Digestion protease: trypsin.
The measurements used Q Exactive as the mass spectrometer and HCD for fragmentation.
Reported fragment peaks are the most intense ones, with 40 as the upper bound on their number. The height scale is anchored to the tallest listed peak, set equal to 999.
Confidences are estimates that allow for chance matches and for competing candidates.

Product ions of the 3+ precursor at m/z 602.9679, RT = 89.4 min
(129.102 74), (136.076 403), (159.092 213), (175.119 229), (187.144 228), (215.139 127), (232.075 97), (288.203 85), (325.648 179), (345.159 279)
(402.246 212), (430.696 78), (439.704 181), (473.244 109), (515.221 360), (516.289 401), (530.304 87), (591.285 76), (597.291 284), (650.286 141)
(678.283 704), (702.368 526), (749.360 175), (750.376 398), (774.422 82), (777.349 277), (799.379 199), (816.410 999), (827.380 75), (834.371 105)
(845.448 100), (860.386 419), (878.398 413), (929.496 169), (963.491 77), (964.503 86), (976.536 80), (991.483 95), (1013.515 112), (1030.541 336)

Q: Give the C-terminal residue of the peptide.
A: Residue: arginine (R).

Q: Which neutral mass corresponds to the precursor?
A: In daltons, 1805.882, from (m/z − 1.00728) × 3.

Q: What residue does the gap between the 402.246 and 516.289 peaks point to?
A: The match is asparagine (N): gap 114.043, residue mass 114.043.

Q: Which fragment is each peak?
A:
175.119  y1
288.203  y2
402.246  y3
516.289  y4
702.368  y5
816.410  y6
929.496  y7
1030.541  y8
515.221  b4
678.283  b5
777.349  b6
878.398  b7
439.704  b7^2
991.483  b8
799.379  y6-NH3
1013.515  y8-NH3
860.386  b7-H2O
430.696  b7-H2O^2
650.286  a5
749.360  a6
963.491  a8
597.291  parent-NH3^3
187.144  internal-TI-CO
215.139  internal-TI
136.076  immonium Y
159.092  immonium W
964.503  a8+i

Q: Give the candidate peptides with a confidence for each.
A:
1) DRDQYVTINWNNIR | very high

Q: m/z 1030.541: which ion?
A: m/z: 1030.541 | Ion: y8 | Description: the last 8 residues (TINWNNIR), charge 1+

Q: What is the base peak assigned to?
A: The m/z 816.410 peak is y6, meaning the last 6 residues (NWNNIR), charge 1+.

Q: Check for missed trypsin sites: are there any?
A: Yes; the enzyme missed 1, after R2.

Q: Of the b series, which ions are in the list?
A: b4, b5, b6, b7 and b8.